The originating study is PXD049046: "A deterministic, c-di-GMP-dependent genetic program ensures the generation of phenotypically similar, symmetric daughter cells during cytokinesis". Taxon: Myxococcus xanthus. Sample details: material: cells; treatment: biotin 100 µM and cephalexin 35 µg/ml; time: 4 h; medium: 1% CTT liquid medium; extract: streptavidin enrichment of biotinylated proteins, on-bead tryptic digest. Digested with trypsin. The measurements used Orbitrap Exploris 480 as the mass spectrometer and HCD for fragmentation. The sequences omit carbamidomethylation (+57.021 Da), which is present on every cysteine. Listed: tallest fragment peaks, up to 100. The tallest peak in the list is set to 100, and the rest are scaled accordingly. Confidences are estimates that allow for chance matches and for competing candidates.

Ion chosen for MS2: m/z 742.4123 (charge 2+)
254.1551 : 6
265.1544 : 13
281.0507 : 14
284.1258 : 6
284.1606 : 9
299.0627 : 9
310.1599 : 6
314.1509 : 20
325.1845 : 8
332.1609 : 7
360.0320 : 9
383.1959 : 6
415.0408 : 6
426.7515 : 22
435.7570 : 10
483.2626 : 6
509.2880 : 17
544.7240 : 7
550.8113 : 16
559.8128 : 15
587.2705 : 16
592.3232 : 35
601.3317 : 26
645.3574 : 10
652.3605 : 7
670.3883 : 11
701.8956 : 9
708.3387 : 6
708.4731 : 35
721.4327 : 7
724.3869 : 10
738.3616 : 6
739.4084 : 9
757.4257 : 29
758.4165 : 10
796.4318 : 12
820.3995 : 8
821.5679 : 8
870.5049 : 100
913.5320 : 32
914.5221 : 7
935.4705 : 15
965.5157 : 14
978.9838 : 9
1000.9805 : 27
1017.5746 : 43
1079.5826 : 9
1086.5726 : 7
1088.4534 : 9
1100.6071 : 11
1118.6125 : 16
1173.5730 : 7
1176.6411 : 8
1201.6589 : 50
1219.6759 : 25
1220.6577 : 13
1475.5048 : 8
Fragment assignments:
| m/z | ion |
|---|---|
| 265.1544 | y2 |
| 426.7515 | b8-H2O(2+) |
| 435.7570 | b8(2+) |
| 509.2880 | b9(2+) |
| 550.8113 | b10-H2O(2+) |
| 559.8128 | b10(2+) |
| 601.3317 | b11-H2O(2+) |
| 670.3883 | b6 |
| 739.4084 | b7-H2O |
| 757.4257 | b7 |
| 796.4318 | y7-H2O |
| 870.5049 | b8 |
| 1017.5746 | b9 |
| 1100.6071 | b10-H2O |
| 1118.6125 | b10 |
| 1201.6589 | b11-H2O |
| 1219.6759 | b11 |
Assignment: RLLTGESLFTTVF
Chance of being right: 99%
Formula: C69H110N16O20
Share of listed intensity explained: 48%
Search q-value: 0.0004
Observed mass: 1482.810 Da
Order not fixed by the main ion series: R1-E6, V12-F13